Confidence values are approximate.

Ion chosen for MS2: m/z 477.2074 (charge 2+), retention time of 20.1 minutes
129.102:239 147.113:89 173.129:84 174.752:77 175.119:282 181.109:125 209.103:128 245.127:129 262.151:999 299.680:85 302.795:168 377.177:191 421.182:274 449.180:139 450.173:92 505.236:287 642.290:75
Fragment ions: 175.12: y1 +R | 262.15: y2 +S | 377.18: y3 +D | 505.24: y4 +Q | 642.29: y5 +H | 449.18: b4 | 245.13: y2-NH3 | 421.18: a4 | 181.11: internal-AH-CO | 209.10: internal-AH
Interpretation: (pyro)-QEAHQDSR (prob. 99%)
Elemental formula: C37H56N14O16
Precursor mass error: +0.4 ppm
Share of listed intensity explained: 76%
Cleavages seen: 5 of 7
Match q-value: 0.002
Protein match: Uncharacterized protein (NFIA_011830, A1D251)
Residues whose order the peaks leave open: Q1-A3

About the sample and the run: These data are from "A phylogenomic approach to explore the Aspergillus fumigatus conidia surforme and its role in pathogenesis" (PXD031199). Conditions of this sample: material: conidial surface peptides (trypsin shaving); medium: potato dextrose agar. The digesting enzyme was trypsin. Instrument = Q Exactive HF.